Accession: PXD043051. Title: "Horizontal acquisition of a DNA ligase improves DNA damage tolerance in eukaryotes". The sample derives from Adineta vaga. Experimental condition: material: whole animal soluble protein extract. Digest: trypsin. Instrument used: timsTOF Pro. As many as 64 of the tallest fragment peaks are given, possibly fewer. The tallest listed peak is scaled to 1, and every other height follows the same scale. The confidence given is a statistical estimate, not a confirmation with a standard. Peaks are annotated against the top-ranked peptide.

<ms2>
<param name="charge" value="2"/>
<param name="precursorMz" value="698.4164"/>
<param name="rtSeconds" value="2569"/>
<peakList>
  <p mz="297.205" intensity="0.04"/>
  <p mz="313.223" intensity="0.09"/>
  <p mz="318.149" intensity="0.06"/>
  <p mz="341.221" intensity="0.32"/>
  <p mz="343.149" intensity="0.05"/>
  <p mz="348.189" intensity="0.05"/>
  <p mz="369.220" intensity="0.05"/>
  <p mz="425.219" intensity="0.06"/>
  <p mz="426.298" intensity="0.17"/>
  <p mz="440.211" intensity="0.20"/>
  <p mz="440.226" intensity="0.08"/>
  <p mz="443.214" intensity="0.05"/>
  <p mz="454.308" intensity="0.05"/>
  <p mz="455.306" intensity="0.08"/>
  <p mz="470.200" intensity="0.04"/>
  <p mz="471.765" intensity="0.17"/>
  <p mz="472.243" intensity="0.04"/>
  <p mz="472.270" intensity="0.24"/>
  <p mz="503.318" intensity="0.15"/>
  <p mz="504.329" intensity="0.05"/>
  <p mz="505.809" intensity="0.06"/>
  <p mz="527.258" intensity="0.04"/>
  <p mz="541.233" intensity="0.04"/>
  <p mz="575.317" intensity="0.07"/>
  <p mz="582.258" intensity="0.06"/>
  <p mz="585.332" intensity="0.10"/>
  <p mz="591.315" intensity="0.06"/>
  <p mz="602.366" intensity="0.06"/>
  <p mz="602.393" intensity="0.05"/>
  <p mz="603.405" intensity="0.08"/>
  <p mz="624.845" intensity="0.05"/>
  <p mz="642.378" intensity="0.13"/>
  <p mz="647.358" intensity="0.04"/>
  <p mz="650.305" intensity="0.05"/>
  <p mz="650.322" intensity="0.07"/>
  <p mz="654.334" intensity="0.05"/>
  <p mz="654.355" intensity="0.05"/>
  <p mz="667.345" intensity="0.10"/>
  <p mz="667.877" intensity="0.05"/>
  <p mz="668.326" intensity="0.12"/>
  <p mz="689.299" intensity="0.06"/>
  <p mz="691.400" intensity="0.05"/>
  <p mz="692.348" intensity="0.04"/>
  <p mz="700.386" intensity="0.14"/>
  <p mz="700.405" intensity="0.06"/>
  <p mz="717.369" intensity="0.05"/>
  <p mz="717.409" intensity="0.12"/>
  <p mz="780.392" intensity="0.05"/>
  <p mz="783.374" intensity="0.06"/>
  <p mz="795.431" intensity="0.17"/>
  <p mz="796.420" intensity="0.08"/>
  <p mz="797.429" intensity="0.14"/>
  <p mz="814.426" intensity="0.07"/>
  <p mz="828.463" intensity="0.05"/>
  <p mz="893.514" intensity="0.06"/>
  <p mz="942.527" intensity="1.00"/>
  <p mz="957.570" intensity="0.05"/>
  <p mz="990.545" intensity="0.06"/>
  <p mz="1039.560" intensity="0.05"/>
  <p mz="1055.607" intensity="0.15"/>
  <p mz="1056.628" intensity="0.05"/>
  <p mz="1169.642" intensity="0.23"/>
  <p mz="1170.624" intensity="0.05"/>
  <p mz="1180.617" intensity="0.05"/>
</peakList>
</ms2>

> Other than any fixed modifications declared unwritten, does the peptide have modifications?
Modifications to report: none.

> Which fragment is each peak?
- y4, 503.32
- y5 +V, 602.39
- y6 +D, 717.41
- y8 +PQ, 942.53
- y8^2, 471.77
- y9 +L, 1055.61
- y10 +N, 1169.64
- y10^2, 585.33
- b3 +LIN, 341.22
- b4 +L, 454.31
- b8, 893.51
- y6-NH3, 700.39
- a3, 313.22
- int. PQDV, 440.21
- int. DVVE, 443.21
- int. PQDVVE, 668.33

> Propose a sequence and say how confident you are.
LINLPQDVVEKK (99%)

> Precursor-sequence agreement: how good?
Calc. m/z 698.4139, error +3.5 ppm.